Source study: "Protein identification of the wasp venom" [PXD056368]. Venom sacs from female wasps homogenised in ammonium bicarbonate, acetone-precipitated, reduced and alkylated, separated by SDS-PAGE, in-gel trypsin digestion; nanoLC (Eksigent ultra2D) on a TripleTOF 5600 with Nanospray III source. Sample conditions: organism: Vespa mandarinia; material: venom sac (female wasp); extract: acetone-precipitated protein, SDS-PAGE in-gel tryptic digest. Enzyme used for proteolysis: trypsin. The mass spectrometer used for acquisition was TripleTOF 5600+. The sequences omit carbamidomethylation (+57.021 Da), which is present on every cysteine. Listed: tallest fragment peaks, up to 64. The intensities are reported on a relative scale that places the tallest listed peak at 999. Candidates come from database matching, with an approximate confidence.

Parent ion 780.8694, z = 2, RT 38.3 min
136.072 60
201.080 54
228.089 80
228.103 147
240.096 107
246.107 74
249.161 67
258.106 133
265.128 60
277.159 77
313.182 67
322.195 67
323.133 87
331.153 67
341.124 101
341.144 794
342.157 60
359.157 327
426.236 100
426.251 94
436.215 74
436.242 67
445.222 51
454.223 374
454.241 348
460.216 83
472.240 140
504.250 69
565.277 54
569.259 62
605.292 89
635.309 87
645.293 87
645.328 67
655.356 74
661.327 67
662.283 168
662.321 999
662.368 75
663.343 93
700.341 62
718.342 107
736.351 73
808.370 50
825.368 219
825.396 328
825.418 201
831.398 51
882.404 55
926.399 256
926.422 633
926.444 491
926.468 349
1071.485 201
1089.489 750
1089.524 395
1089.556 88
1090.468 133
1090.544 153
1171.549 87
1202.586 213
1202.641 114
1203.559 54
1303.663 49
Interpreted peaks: b3-H2O+ (240.10), int SGT (246.11), b3+ (258.11), b4-H2O+ (341.14), b4+ (359.16), b5-H2O+ (454.22), b5+ (472.24), y4+ (565.28), b6+ (635.31), y5-NH3+ (645.29), y5+ (662.32), b7-H2O+ (718.34), b7+ (736.35), y6-NH3+ (808.37), y6+ (825.40), y7+ (926.44), y8-H2O+ (1071.49), y8+ (1089.49), y9+ (1202.59)
Candidate: (+42.01)-ASGTLYTYPENFR
Confidence in the match: high, 99%
Monoisotopic mass: 1559.7256 Da
Share of listed intensity explained: 50%
Precursor neutral mass: 1559.724 Da
Stretches of unproven order: A1-G3, E10-R13